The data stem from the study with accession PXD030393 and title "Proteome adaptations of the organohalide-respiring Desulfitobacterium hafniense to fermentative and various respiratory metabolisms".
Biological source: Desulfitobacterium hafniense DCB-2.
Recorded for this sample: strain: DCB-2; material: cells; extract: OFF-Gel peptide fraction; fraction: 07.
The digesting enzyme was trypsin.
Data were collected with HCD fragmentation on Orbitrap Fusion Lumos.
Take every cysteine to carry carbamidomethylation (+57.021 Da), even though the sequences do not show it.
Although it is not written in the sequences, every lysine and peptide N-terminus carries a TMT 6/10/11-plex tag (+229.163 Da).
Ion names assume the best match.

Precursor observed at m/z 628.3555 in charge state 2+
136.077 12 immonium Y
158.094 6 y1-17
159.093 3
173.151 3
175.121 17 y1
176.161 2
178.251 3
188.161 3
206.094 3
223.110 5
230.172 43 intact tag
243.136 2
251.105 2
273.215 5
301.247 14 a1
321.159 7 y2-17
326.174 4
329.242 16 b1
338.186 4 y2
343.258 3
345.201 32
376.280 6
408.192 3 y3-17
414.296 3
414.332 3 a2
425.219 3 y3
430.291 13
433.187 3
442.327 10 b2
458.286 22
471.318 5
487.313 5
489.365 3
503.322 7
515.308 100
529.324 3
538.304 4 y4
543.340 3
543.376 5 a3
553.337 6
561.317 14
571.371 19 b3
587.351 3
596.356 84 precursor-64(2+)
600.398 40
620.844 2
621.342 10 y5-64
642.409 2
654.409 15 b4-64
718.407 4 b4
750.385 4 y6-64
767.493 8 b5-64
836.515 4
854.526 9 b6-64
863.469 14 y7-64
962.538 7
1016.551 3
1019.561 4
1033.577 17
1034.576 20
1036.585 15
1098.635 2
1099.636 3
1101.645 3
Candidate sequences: {"VLEM[+15.9949]LSYR": 0.99}
Modifications: oxidation on M4 | Formula: C53[13C]4H95N12[15N]O16S | Monoisotopic mass: 1254.6845 Da | Error: +9.5 ppm | Backbone bonds with an ion: 7 of 7 | Taxon: Desulfitobacterium hafniense | Precursor neutral mass: 1254.696 Da